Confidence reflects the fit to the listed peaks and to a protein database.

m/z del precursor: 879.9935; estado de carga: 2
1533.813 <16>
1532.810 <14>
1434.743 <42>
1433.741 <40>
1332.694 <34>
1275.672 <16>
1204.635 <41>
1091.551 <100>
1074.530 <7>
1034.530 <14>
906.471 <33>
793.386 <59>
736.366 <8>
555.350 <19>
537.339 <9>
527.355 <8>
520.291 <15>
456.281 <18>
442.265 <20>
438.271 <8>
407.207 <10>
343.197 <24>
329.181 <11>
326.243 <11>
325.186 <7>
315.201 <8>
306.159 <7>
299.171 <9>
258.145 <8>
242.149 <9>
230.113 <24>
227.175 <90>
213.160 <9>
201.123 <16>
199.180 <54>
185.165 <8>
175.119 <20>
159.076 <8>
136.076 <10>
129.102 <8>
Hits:
  ILVTGALGQIGSELTMR, high
Modifications: none
Molecular formula: C76H135N21O24S
Calculated mass: 1757.9710 Da
Error: +0.8 ppm
Matched intensity: 91%
Backbone bonds with an ion: 14 of 16
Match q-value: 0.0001
Source protein: Nucleoside-diphosphate-sugar epimerase (SAMN05660923_00475, A0A1H2SM35)
Measured neutral mass: 1757.972 Da
Residues the ladder does not order: S12-E13
Fragment matches:
159.076 int TG
175.119 y1
185.165 int LV-CO
199.180 a2
201.123 int VT
213.160 int LV
227.175 b2
230.113 int TGA
242.149 int QI
258.145 int VTG
299.171 int LGQ
306.159 y2
326.243 b3
329.181 int VTGA
343.197 int TGAL
407.207 y3
520.291 y4
527.355 a6
537.339 b6-H2O
555.350 b6
736.366 y6
793.386 y7
906.471 y8
1034.530 y9
1074.530 y10-NH3
1091.551 y10
1204.635 y11
1275.672 y12
1332.694 y13
1433.741 y14
1434.743 y14 isotope
1532.810 y15
1533.813 y15 isotope

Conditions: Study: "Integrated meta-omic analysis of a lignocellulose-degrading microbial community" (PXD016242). Recorded for this sample: organism: SEM1b microbial consortium (Ruminiclostridium thermocellum, Coprothermobacter proteolyticus, Methanothermobacter thermautotrophicus and others); material: cells from culture; medium: spruce cellulose medium; time: 13 h. The protease here was trypsin. Fragmentation: HCD; instrument: Q Exactive.